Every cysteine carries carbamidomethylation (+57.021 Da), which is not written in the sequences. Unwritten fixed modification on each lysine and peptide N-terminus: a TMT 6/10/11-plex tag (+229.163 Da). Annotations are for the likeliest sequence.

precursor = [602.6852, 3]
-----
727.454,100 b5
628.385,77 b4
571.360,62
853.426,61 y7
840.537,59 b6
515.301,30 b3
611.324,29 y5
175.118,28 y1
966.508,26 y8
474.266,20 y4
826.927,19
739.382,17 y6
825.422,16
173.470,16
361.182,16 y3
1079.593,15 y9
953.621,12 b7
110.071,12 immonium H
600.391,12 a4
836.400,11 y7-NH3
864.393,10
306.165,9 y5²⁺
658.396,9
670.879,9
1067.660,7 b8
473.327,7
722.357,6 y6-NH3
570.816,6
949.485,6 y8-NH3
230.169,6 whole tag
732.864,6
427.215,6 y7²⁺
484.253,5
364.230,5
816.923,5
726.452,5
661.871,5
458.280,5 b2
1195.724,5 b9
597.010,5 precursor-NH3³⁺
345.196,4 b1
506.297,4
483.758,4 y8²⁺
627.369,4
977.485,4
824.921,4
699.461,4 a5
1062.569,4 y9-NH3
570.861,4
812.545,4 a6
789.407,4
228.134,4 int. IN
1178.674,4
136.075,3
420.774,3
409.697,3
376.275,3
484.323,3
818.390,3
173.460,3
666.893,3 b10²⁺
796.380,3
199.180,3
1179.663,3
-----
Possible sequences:
* DIGIVLINQHIADR (99%)
Modifications: only the fixed ones | Calculated monoisotopic mass: 1805.0362 Da | Intensity explained: 71% | From protein: V-type proton ATPase subunit F (CTHT_0030380, G0S3R8) | Residues: 63-76 | Species: Chaetomium thermophilum

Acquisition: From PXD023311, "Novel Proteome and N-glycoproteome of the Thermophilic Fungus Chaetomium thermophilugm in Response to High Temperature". Species of origin: Thermochaetoides thermophila. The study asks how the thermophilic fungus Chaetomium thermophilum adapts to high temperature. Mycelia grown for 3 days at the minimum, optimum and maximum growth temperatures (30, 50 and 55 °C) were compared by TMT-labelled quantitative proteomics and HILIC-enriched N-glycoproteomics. The sample: strain: CGMCC 3.17990; material: mycelium; medium: CCM medium; time: 3 days growth; temperature: 30, 50 and 55 °C mixed in one TMT set; fraction: 9. Digestion: trypsin. The measurements used Q Exactive Plus as the mass spectrometer and HCD for fragmentation.